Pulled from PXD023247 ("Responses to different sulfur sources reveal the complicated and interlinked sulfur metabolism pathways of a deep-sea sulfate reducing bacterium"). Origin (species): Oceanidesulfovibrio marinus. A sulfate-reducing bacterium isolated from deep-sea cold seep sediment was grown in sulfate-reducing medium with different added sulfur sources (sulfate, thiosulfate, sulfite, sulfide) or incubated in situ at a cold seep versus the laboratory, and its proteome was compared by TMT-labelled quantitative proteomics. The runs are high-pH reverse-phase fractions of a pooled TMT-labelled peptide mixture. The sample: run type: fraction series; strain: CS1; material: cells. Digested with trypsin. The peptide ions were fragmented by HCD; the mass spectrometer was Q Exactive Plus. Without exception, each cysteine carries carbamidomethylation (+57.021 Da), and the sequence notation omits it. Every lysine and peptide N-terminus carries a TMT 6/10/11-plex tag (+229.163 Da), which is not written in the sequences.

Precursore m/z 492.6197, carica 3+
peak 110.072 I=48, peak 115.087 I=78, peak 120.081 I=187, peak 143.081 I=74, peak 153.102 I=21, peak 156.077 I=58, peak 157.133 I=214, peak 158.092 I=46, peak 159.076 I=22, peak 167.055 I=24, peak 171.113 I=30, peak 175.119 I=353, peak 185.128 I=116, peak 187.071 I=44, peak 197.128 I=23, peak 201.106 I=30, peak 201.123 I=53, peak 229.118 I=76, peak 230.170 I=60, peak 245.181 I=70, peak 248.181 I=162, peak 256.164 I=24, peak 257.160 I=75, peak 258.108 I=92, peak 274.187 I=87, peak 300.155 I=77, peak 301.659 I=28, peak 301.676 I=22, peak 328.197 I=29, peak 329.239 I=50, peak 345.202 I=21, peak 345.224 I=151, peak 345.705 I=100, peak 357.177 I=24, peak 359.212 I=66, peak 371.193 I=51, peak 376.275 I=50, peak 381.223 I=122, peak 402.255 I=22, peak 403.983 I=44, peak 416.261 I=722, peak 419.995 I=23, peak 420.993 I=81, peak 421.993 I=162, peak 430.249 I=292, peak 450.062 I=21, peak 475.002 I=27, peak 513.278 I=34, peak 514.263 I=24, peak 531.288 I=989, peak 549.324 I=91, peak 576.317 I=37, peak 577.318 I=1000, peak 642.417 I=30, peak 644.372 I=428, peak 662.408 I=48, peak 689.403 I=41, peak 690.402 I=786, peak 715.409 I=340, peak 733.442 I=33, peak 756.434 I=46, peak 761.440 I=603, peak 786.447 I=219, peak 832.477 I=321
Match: EAFLAALDAAVR (prob. 99%)
Mods: only the fixed ones; Formula: C64[13C]4H111N16[15N]O19; Theoretical neutral mass: 1474.8347 Da; Mass error: +1.8 ppm; Bond coverage: 11 of 11; Residues whose order the peaks leave open: none
Marked peaks: int. AA-28 (115.087) | immonium F (120.081) | int. AA (143.081) | int. LA-28 (157.133) | y1-17 (158.092) | int. DA-28 (159.076) | int. AV (171.113) | y1 (175.119) | int. LA (185.128) | int. DA (187.071) | int. LD-28 (201.123) | int. LD (229.118) | cleaved tag (230.170) | int. LAA (256.164) | y2-17 (257.160) | int. DAA (258.108) | y2 (274.187) | int. ALD (300.155) | y3-17 (328.197) | y3 (345.224) | int. DAAV (357.177) | b1 (359.212) | int. AALD (371.193) | a2 (402.255) | y4 (416.261) | b2 (430.249) | y5-18 (513.278) | y5-17 (514.263) | y5 (531.288) | a3 (549.324) | b3 (577.318) | y6 (644.372) | a4 (662.408) | b4 (690.402) | y7 (715.409) | a5 (733.442) | b5 (761.440) | y8 (786.447) | b6 (832.477)